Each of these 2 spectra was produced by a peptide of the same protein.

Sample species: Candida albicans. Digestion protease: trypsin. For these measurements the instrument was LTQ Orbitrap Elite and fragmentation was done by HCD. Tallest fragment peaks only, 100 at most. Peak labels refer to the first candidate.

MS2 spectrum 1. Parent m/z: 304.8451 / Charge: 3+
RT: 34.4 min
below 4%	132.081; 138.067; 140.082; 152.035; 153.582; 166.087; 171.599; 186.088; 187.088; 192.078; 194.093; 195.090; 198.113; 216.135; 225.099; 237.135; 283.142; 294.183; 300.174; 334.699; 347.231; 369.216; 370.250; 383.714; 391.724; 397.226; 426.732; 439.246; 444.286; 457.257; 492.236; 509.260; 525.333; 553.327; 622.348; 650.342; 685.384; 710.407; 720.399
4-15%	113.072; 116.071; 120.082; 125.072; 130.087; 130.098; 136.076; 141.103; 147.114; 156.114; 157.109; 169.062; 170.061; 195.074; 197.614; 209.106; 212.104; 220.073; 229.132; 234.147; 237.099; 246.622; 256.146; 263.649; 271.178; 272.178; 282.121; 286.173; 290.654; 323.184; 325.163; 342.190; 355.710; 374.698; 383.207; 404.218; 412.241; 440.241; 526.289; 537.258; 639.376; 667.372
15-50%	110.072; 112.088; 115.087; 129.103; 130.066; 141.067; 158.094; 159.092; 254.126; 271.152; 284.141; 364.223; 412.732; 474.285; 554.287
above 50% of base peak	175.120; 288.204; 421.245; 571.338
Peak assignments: 175.120 [y1] | 288.204 [y2] | 474.285 [y3] | 571.338 [y4] | 286.173 [y4(2+)] | 364.223 [y5(2+)] | 421.245 [y6(2+)] | 186.088 [b2] | 342.190 [b3] | 171.599 [b3(2+)] | 439.246 [b4] | 157.109 [y1-H2O] | 271.178 [y2-NH3] | 457.257 [y3-NH3] | 229.132 [y3-NH3(2+)] | 553.327 [y4-H2O] | 710.407 [y5-NH3] | 355.710 [y5-NH3(2+)] | 412.732 [y6-NH3(2+)] | 169.062 [b2-NH3] | 325.163 [b3-NH3] | 720.399 [b6-H2O] | 158.094 [a2] | 256.146 [internal PW-CO] | 271.152 [internal NR] | 272.178 [internal WL-CO] | 284.141 [internal PW] | 300.174 [internal WL] | 397.226 [internal PWL] | 440.241 [internal RPW] | 554.287 [internal NRPW] | 112.088 [imm(R-NH3)] | 159.092 [imm(W)]
Best candidate: ANRPWLR (prob. 99%)

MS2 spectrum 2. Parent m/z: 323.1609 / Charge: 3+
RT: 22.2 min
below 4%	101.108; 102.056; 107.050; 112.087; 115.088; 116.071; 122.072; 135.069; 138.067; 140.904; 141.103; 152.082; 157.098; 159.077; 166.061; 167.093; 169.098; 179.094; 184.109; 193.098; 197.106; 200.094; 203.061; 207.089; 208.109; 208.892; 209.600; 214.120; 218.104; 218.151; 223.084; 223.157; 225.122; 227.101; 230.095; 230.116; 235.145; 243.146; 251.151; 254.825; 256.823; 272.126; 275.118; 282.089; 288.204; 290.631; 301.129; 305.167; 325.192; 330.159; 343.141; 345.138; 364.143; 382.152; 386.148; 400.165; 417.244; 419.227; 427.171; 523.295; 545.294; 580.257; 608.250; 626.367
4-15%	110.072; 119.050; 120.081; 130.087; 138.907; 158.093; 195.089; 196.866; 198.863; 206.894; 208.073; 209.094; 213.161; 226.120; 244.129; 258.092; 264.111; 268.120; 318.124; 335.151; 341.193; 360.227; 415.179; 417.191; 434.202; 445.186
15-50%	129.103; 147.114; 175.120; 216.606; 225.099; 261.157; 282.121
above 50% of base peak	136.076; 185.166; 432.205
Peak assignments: 147.114 [y1] | 261.157 [y2] | 360.227 [y3] | 523.295 [y4] | 225.099 [b2] | 282.121 [b3] | 445.186 [b4] | 608.250 [b5] | 129.103 [y1-H2O] | 130.087 [y1-NH3] | 243.146 [y2-H2O] | 244.129 [y2-NH3] | 432.205 [y7-NH3(2+)] | 207.089 [b2-H2O] | 264.111 [b3-H2O] | 427.171 [b4-H2O] | 197.106 [a2] | 417.191 [a4] | 580.257 [a5] | 167.093 [internal HG-CO] | 195.089 [internal HG] | 214.120 [internal VN] | 101.108 [imm(K)] | 110.072 [imm(H)] | 136.076 [imm(Y)]
Best candidate: SHGYYVNK (prob. 99%)

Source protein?
Mitochondrial 37S ribosomal protein MRP4 (CAALFM_C603730CA, A0A1D8PQ89).

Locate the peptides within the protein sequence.
ANRPWLR (136-142), SHGYYVNK (322-329).

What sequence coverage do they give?
3% coverage, from 15 of 460 residues.